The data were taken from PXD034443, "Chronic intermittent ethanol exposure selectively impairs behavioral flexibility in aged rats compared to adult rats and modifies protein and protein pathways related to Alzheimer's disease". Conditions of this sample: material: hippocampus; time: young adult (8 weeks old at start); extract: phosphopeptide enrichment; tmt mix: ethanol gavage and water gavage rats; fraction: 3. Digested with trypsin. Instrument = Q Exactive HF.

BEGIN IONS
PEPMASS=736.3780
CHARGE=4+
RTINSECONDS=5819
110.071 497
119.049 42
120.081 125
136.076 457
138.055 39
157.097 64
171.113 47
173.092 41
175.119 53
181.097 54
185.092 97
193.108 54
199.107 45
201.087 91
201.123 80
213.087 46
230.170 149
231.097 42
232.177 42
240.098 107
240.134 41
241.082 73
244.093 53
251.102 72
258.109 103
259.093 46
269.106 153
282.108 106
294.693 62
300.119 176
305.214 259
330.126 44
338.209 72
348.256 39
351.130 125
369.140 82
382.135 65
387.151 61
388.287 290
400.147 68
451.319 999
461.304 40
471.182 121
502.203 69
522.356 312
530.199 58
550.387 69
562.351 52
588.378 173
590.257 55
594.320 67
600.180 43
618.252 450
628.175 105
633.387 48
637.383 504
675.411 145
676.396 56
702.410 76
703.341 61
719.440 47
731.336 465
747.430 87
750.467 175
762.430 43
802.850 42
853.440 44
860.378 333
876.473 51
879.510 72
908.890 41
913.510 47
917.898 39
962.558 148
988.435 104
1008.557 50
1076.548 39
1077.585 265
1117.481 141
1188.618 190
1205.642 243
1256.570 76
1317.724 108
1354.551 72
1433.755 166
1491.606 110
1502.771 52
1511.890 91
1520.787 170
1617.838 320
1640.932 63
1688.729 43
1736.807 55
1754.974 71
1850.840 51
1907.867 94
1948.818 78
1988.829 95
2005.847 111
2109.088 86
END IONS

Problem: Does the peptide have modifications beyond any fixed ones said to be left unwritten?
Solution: Yes - a TMTpro tag on K13 and a TMTpro tag on K20.

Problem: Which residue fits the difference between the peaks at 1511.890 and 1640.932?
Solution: Subtraction gives 129.042, which matches the residue mass of glutamate (E) (129.043).

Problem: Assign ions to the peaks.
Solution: 451.319 -> y1 +K[TMTpro], 522.356 -> y2 +A, 637.383 -> y3 +D, 750.467 -> y4 +I, 879.510 -> y5 +E, 1008.557 -> y6 +E, 1511.890 -> y8 +K[TMTpro]A, 1640.932 -> y9 +E, 1754.974 -> y10 +N, 913.510 -> y11 2+ +A, 269.106 -> b2 +HM, 400.147 -> b3 +M, 471.182 -> b4 +A, 618.252 -> b5 +F, 731.336 -> b6 +I, 860.378 -> b7 +E, 988.435 -> b8 +Q, 1117.481 -> b9 +E, 382.135 -> b3-H2O, 590.257 -> a5, 703.341 -> a6, 173.092 -> EA-CO internal, 201.087 -> EA internal, 231.097 -> EE-CO internal, 240.098 -> EQ-H2O internal, 241.082 -> EE-H2O internal, 244.093 -> NE internal, 258.109 -> EQ internal, 259.093 -> EE internal, 369.140 -> EQE-H2O internal, 387.151 -> EQE internal, 562.351 -> EK[TMTpro] internal, 633.387 -> EK[TMTpro]A internal, 676.396 -> NEK[TMTpro] internal, 747.430 -> ANEK[TMTpro] internal, 762.430 -> EK[TMTpro]AE internal, 110.071 -> immonium H, 120.081 -> immonium F, 305.214 -> intact tag

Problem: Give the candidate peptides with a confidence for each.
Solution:
1) HMMAFIEQEANEK[TMTpro]AEEIDAK[TMTpro], 99%